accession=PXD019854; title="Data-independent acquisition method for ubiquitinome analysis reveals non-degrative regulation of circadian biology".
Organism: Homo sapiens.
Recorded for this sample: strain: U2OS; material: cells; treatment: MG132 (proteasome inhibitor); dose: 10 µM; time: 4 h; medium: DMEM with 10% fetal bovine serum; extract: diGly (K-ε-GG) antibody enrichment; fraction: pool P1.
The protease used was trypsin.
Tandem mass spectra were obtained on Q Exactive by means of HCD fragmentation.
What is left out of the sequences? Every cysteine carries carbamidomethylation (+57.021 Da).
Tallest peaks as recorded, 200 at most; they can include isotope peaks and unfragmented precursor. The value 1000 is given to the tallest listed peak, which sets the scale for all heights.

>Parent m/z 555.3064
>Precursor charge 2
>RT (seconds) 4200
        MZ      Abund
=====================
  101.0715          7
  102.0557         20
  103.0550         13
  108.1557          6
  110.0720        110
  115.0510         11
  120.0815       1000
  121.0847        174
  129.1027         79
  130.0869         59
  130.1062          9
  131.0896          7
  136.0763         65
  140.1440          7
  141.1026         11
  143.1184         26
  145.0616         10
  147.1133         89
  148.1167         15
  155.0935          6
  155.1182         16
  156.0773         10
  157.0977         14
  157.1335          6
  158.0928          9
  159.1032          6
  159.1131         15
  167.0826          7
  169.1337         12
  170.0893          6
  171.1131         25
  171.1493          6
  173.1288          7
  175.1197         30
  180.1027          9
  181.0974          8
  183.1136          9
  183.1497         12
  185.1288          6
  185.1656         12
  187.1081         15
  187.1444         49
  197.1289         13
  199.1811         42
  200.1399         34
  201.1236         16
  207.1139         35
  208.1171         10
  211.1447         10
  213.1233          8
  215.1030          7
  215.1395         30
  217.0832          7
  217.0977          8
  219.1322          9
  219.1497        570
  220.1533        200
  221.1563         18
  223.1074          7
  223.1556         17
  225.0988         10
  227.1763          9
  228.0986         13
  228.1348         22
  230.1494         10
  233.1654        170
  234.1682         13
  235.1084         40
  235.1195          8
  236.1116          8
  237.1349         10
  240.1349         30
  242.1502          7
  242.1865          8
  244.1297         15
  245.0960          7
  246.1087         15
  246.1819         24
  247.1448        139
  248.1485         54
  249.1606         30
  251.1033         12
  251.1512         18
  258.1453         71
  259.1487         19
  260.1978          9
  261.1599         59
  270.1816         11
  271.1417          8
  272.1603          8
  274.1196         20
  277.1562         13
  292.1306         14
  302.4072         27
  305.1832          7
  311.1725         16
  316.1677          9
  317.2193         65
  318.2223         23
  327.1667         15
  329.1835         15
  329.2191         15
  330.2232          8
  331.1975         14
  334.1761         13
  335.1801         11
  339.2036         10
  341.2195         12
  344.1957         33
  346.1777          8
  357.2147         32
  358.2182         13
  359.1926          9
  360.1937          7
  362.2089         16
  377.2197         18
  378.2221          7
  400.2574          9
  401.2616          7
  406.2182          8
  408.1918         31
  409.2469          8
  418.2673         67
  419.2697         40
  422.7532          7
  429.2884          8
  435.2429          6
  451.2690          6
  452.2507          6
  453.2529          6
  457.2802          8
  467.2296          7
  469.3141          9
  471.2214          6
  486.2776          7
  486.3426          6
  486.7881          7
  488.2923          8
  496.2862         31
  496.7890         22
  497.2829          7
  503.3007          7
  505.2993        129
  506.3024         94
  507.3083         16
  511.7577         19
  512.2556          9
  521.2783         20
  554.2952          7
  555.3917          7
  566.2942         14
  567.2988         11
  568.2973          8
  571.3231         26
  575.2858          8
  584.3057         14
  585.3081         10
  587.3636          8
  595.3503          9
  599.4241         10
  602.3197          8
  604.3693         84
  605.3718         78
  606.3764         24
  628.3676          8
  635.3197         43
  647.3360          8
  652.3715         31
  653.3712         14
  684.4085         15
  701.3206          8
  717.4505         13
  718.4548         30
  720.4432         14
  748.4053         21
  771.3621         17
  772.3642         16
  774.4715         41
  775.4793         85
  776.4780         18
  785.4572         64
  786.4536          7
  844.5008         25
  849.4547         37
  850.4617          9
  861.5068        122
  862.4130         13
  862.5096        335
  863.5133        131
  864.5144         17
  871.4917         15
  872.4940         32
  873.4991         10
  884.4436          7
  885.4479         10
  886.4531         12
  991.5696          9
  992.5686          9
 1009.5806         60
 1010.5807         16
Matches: {"FLTINIM[Oxidation]NK": "99%"}
PTMs: oxidation on M7 | Theoretical neutral mass: 1108.5951 Da | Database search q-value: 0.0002 | Organism: Homo sapiens | Precursor neutral mass: 1108.598 Da | Residues whose order the peaks leave open: F1-L2
Peak assignments:
147.1133,y1
408.1918,y3
521.2783,y4
635.3197,y5
748.4053,y6
261.1599,b2
362.2089,b3
849.4547,b7
129.1027,y1-H2O
130.0869,y1-NH3
244.1297,y2-NH3
785.4572,y7-CH4SO
344.1957,b3-H2O
457.2802,b4-H2O
571.3231,b5-H2O
684.4085,b6-H2O
233.1654,a2
311.1725,internal TIN-H2O
329.1835,internal TIN
341.2195,internal INI
120.0815,imm(F)
121.0847,imm(F) M+1
130.1062,y1-H2O M+1
131.0896,y1-NH3 M+1
148.1167,y1 M+1
234.1682,a2 M+1
786.4536,y7-CH4SO M+1
850.4617,b7 M+1